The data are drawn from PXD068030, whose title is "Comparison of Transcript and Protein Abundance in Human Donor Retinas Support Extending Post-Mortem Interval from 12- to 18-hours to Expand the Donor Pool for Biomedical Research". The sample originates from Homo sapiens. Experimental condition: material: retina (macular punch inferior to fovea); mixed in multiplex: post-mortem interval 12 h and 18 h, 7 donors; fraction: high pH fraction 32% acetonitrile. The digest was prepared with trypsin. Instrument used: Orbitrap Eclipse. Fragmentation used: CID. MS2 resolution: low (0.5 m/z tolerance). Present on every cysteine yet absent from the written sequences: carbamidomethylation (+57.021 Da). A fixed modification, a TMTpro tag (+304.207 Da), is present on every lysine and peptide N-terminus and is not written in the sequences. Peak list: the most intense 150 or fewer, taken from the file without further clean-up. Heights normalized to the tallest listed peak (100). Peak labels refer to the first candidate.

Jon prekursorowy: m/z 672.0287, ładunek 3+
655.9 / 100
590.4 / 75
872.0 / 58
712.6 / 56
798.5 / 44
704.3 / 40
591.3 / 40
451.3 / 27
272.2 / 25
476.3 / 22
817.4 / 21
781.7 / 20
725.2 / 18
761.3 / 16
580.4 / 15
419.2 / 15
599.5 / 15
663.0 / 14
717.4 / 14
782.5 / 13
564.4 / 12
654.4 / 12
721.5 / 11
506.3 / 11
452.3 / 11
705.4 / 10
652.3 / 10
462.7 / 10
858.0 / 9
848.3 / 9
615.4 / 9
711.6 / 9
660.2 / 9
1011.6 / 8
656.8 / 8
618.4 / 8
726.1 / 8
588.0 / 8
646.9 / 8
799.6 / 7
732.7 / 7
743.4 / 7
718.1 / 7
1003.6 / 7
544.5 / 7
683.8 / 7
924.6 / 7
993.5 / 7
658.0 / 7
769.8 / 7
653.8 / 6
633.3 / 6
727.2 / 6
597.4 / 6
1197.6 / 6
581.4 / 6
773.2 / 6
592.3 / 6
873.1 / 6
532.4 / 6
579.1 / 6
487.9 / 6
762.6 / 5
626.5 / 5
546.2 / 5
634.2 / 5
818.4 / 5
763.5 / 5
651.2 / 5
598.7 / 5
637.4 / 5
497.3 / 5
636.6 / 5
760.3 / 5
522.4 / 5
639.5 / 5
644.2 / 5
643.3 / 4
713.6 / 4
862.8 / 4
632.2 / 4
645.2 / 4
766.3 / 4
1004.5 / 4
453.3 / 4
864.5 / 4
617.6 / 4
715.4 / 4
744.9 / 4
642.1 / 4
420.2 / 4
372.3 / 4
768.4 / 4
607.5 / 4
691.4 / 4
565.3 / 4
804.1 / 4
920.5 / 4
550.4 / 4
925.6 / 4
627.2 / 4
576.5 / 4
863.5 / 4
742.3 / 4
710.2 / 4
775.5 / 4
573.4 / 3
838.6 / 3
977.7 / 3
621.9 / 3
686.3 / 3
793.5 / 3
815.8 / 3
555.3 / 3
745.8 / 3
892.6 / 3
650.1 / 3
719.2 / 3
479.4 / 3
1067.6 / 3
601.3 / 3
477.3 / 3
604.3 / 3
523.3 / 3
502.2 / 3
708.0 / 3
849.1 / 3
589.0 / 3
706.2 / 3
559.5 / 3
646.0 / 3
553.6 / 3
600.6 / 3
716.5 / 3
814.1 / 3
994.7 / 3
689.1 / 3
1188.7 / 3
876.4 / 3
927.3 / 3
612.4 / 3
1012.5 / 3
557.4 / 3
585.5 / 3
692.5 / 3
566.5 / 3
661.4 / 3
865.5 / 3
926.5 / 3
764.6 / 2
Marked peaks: [(272.2, "y2+ +PR"), (476.3, "y4+ +GF"), (704.3, "y6+ +LD"), (817.4, "y7+ +L"), (1003.6, "y8+ +W"), (532.4, "b2+ +NL"), (633.3, "b3+ +T"), (924.6, "b5+ +QY"), (462.7, "b5++"), (1011.6, "b6+ +S"), (506.3, "b6++"), (1197.6, "b7+ +W"), (599.5, "b7++"), (655.9, "b8++ +L"), (712.6, "b9++ +L"), (872.0, "b12++ +DGF"), (615.4, "b3-H2O+"), (590.4, "b7-H2O++"), (419.2, "y3+ or b1+"), (798.5, "y13++ or b11++"), (477.3, "y4+ isotope"), (705.4, "y6+ isotope"), (818.4, "y7+ isotope"), (925.6, "b5+ isotope"), (1004.5, "y8+ isotope"), (1012.5, "b6+ isotope")]
Proposed peptide: NLTQYSWLLDGFPR
P(correct): 0.99
Mods: only the fixed ones; Theoretical neutral mass: 2013.0645 Da; Protein's organism: Homo sapiens; Measured neutral mass: 2013.064 Da